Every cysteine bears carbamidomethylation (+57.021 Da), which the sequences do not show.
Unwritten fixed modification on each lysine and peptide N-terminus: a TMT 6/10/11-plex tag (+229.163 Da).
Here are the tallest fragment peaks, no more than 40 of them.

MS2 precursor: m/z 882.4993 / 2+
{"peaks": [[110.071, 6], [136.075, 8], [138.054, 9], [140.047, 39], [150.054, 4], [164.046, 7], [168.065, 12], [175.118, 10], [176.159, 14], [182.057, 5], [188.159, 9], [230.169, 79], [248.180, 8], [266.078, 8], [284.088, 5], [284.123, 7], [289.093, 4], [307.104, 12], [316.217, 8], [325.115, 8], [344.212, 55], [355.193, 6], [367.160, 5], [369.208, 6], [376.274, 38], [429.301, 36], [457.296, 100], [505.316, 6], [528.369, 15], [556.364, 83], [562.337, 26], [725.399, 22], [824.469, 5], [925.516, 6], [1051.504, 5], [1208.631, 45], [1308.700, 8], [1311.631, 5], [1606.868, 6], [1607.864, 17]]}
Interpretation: NLVPGETVYGEK
Confidence: 99%
Other candidates: n/a
Theoretical neutral mass: 1762.9871 Da
Explained intensity: 71%
Bonds covered: 9 of 11
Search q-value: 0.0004
Observed mass: 1762.984 Da
Stretches of unproven order: P4-E6
Fragment assignments:
immonium Y 136.08
cleaved tag 230.17
PGE internal 284.12
a1 316.22
b1 344.21
y1 376.27
a2 429.30
b2 457.30
y2 505.32
a3 528.37
b3 556.36
y3 562.34
y4 725.40
y5 824.47
y6 925.52
y9 1208.63

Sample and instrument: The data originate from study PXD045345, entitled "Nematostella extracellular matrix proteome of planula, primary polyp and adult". Sample: Nematostella vectensis. Sample conditions: material: decellularized mesoglea (extracellular matrix). Proteolysis: trypsin. The instrument in this experiment was Q Exactive.